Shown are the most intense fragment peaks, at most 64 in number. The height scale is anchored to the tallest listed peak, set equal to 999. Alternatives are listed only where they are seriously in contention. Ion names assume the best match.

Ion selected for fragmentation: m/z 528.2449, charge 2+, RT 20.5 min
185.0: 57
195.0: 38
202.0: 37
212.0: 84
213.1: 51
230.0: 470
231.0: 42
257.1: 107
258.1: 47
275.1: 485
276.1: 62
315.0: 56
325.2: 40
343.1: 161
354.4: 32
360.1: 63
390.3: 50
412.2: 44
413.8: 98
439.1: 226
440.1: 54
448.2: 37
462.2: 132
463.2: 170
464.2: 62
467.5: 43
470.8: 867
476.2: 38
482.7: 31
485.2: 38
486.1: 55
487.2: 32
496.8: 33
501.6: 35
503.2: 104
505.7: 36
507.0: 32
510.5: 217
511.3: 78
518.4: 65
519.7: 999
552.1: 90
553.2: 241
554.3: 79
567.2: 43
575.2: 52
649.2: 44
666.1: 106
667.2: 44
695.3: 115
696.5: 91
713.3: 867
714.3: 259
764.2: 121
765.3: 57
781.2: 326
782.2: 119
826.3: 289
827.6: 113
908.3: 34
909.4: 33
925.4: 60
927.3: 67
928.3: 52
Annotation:
519.7,p-H2O++
470.8,y7++
713.3,y5
275.1,y2
230.0,b2
781.2,b6
826.3,y6
714.3,y5 isotope
553.2,y4
343.1,b3
764.2,b6-NH3
782.2,b6 isotope
695.3,y5-H2O
257.1,y2-H2O
666.1,b5
503.2,b4
413.8,y6++
212.0,b2-H2O
554.3,y4 isotope
765.3,b6-NH3 isotope
486.1,b4-NH3
390.3,y3
649.2,b5-NH3
667.2,b5 isotope
325.2,b3-H2O
485.2,b4-H2O
202.0,a2
Call: DNIC(cam)YDKK
Confidence: 99%
Modified residues: carbamidomethylation on C4 | Mass error: -0.1 ppm | Matched intensity: 72% | Source protein: Phosphoglycerol transferase MdoB-like AlkP superfamily enzyme (HNR31_000223, A0A7W0BWI9) | Residues: 574-581 | Taxon: Thermaerobacillus caldiproteolyticus

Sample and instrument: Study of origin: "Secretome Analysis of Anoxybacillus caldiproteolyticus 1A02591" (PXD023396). The sample was taken from Thermaerobacillus caldiproteolyticus. Secreted proteases of a thermophilic deep-sea hydrothermal vent bacterium were surveyed to understand its role in organic nitrogen degradation. The strain was grown in casein medium and the culture supernatant proteome was analysed in a single run. Experimental condition: strain: 1A02591; material: culture supernatant (secretome); medium: casein medium (0.3% casein, 0.2% yeast extract, artificial seawater, pH 7.5); time: 12 h growth at 55°C; extract: TCA/acetone precipitated proteins, trypsin digest; genome: JAEILW000000000. The digestion used trypsin. Note that the data were acquired on LTQ Orbitrap Elite with CID fragmentation. Fragments were measured at unit resolution, so match them within 0.5 m/z.